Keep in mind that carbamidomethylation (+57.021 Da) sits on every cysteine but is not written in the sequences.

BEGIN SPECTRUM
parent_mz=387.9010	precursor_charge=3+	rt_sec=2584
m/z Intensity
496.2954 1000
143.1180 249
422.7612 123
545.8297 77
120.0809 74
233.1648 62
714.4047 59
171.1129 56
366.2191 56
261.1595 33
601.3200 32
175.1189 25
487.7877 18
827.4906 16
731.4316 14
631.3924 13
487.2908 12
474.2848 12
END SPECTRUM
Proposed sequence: AVFLLTRWR, confident
PTMs: none | Chemical formula: C56H88N16O11 | Calculated mass: 1160.6818 Da | Mass error: -0.6 ppm | Bonds covered: 5 of 8 | Observed mass: 1160.681 Da | Order not shown by the fragments: L5-W8
Annotation: 175.1189 y1+ +R, 731.4316 y5+, 366.2191 y5++, 422.7612 y6++ +L, 496.2954 y7++ +F, 545.8297 y8++ +V, 171.1129 b2+ +AV, 601.3200 y4-NH3+, 714.4047 y5-NH3+, 827.4906 y6-NH3+, 487.2908 y7-H2O++, 143.1180 a2+, 233.1648 internal FL-CO, 261.1595 internal FL, 120.0809 F immonium

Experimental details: Method used for fragmentation: HCD. Source: synthetic peptides.